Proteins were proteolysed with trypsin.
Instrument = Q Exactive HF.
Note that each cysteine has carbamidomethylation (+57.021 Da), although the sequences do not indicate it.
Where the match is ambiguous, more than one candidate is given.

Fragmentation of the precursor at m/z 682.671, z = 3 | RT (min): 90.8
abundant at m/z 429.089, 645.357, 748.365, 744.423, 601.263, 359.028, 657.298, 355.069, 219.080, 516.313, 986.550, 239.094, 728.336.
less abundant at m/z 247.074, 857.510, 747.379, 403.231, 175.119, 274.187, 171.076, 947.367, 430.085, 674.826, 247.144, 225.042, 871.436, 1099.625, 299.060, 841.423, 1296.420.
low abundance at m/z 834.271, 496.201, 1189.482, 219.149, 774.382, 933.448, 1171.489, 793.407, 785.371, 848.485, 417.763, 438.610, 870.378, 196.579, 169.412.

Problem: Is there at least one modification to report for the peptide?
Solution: No, none.

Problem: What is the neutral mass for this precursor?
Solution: It comes to 2044.991 Da, via (m/z − 1.00728) × 3.

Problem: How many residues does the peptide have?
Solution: Peptide length = 17 residues.

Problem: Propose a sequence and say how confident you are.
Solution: DMVDDEELLELVELEVR [99%]

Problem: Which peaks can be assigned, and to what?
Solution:
y5: 645.357
y6: 744.423
a2: 219.080
y4: 516.313
y8: 986.550
b2: 247.074
y7: 857.510
y3: 403.231
y1: 175.119
y2: 274.187
b8: 947.367
y9: 1099.625
b7: 834.271
b10: 1189.482
b10-H2O: 1171.489
y13++: 793.407

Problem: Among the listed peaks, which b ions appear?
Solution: b2, b7, b8 and b10.